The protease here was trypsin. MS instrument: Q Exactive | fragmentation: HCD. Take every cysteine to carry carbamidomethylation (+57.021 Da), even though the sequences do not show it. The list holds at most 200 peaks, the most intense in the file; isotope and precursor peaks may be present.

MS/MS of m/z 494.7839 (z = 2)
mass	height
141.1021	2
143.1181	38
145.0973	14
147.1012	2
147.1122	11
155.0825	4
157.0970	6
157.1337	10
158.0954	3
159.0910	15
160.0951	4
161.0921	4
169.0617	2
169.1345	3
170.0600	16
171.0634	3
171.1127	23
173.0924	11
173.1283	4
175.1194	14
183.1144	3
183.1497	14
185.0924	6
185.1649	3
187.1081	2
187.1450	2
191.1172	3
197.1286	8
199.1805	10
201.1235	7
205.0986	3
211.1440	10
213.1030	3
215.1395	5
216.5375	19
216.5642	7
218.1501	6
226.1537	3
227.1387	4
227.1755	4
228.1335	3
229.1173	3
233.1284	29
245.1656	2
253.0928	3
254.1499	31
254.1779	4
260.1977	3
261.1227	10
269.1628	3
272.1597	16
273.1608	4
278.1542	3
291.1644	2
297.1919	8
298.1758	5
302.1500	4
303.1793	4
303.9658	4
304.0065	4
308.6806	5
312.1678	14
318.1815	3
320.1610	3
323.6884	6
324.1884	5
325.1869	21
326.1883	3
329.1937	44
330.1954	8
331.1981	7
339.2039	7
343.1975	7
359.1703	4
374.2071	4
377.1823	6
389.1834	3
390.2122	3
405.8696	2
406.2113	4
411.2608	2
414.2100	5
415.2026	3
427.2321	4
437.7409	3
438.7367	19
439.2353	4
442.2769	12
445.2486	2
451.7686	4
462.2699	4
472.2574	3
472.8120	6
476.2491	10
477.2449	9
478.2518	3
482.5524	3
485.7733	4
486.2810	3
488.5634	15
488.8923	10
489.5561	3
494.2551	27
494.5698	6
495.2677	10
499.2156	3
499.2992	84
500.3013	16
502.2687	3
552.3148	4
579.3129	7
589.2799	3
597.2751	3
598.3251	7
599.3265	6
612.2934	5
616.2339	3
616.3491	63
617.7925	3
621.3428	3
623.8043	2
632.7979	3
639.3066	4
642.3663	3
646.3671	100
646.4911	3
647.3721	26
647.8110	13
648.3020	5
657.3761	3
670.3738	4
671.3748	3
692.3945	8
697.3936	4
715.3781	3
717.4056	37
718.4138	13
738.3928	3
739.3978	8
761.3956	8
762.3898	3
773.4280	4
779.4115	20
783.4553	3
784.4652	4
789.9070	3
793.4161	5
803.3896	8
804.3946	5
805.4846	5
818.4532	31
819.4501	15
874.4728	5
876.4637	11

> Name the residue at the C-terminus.
Arginine [R].

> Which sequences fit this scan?
GITAFGIPGR
Estimated confidence: confident

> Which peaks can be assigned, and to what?
a2 at 143.1181 | internal TA-CO at 145.0973 | internal PG at 155.0825 | b2 at 171.1127 | internal TA at 173.0924 | y1 at 175.1194 | internal IP-CO at 183.1497 | internal IT-CO at 187.1450 | internal IT-H2O at 197.1286 | internal FG at 205.0986 | internal IP at 211.1440 | internal IT at 215.1395 | b3-H2O at 254.1499 | b3 at 272.1597 | b3 iso1 at 273.1608 | internal TAF-H2O at 302.1500 | y3-NH3 at 312.1678 | internal FGI at 318.1815 | internal TAF at 320.1610 | y6(2+) at 323.6884 | y6(2+) iso1 at 324.1884 | b4-H2O at 325.1869 | b4-H2O iso1 at 326.1883 | y3 at 329.1937 | y3 iso1 at 330.1954 | b4 at 343.1975 | internal TAFG at 377.1823 | y4 at 442.2769 | b5-H2O at 472.2574 | p-H2O(2+) at 485.7733 | y5 at 499.2992 | y5 iso1 at 500.3013 | b7-H2O at 642.3663 | y6 at 646.3671 | y6 iso1 at 647.3721 | y7 at 717.4056 | y7 iso1 at 718.4138 | y8 at 818.4532 | y8 iso1 at 819.4501

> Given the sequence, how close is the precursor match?
Calculated m/z 494.7824 implies an error of +3.1 ppm.